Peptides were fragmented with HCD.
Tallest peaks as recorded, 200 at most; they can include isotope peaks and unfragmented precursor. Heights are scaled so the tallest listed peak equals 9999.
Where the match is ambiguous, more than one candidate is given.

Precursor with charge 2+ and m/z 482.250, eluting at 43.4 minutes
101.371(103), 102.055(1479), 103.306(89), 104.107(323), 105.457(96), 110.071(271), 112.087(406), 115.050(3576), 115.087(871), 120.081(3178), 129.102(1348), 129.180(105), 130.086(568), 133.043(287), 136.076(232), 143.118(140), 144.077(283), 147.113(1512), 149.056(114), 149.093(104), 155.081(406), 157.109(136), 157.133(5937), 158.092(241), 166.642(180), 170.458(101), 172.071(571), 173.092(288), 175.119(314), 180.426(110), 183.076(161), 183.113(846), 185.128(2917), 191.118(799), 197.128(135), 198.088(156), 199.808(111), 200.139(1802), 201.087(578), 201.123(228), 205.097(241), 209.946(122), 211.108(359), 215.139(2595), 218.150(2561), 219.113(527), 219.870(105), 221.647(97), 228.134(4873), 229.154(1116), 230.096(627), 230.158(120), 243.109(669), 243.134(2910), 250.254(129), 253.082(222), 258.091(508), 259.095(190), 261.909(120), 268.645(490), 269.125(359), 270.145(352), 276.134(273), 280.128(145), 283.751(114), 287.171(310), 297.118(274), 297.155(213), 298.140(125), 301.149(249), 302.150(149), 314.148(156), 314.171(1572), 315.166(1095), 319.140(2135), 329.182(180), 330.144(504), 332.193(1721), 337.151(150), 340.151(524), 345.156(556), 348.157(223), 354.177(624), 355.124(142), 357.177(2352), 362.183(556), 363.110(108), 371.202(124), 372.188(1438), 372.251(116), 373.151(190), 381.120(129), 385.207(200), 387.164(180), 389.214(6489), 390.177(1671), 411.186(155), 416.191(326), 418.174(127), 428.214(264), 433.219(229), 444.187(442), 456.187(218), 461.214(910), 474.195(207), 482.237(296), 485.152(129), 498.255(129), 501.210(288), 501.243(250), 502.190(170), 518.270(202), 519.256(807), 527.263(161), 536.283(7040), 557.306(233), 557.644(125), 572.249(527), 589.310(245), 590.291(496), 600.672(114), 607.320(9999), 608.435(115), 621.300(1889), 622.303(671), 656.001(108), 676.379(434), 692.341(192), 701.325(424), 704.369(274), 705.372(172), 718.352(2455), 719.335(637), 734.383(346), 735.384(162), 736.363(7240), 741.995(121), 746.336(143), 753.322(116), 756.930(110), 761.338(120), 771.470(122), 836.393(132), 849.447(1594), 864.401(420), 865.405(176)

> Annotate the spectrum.
147.113 -> y1 +K | 218.150 -> y2 +A | 332.193 -> y3 +N | 389.214 -> y4 +G | 536.283 -> y5 +F | 268.645 -> y5^2 | 607.320 -> y6 +A | 736.363 -> y7 +E | 849.447 -> y8 +L | 115.050 -> b1 +[Carbamyl]-A | 228.134 -> b2 +L | 357.177 -> b3 +E | 428.214 -> b4 +A | 129.102 -> y1-H2O | 130.086 -> y1-NH3 | 201.123 -> y2-NH3 | 315.166 -> y3-NH3 | 371.202 -> y4-H2O | 372.188 -> y4-NH3 | 519.256 -> y5-NH3 | 590.291 -> y6-NH3 | 718.352 -> y7-H2O | 719.335 -> y7-NH3 | 200.139 -> a2 | 329.182 -> a3 | 144.077 -> GN-CO internal | 172.071 -> GN internal | 173.092 -> EA-CO internal | 183.076 -> EA-H2O internal | 191.118 -> AF-CO internal | 201.087 -> EA internal | 205.097 -> FG internal | 215.139 -> LE-CO internal | 219.113 -> AF internal | 243.109 -> GNA internal | 243.134 -> LE internal | 276.134 -> AFG internal | 314.171 -> LEA internal | 319.140 -> FGN internal | 330.144 -> EAF-H2O internal | 348.157 -> EAF internal | 390.177 -> AFGN internal | 102.055 -> imm E | 120.081 -> imm F

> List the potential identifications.
1) [Carbamyl]-ALEAFGNAK - almost certain

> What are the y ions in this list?
y1, y2, y3, y4, y5, y6, y7 and y8.